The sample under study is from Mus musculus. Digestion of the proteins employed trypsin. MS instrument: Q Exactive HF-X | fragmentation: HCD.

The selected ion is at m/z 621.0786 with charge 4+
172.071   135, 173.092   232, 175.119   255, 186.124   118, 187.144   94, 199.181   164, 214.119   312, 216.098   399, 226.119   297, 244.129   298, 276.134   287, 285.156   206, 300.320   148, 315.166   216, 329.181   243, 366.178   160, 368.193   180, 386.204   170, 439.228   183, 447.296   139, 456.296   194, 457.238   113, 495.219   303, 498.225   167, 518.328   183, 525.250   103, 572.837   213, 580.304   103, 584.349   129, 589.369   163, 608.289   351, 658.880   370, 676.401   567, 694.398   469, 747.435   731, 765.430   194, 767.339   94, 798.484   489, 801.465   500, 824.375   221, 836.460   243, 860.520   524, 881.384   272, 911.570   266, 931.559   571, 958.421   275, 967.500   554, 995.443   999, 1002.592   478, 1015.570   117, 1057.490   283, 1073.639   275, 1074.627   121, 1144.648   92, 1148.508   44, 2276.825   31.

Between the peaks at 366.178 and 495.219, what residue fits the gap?
Delta = 129.041; match: glutamate (E) (residue mass 129.043).

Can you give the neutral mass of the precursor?
It is 2480.285 Da, since (m/z − 1.00728) × 4 gives that value.

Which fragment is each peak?
447.296 [y4+], 518.328 [y5+ +A], 589.369 [y6+ +A], 676.401 [y7+ +S], 747.435 [y8+ +A], 860.520 [y9+ +L], 931.559 [y10+ +A], 1002.592 [y11+ +A], 1073.639 [y12+ +A], 572.837 [y13++ +A], 658.880 [y15++ +TA], 694.398 [y16++ +A], 366.178 [b3+ +VEH], 495.219 [b4+ +E], 824.375 [b7+ +ISE], 995.443 [b9+ +GN], 498.225 [b9++], 1148.508 [b11-NH3+], 172.071 [int. GN], 173.092 [int. AT], 186.124 [int. NV-CO], 214.119 [int. NV], 226.119 [int. ATA-H2O], 244.129 [int. ATA], 285.156 [int. NVA], 315.166 [int. ATAA], 386.204 [int. NVAT]

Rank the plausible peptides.
* VEHEISEGNVATAAAAALASAATKAK	very strong, 99%

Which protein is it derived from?
SWI/SNF complex subunit SMARCC1 (Smarcc1, P97496), residues 856 to 881.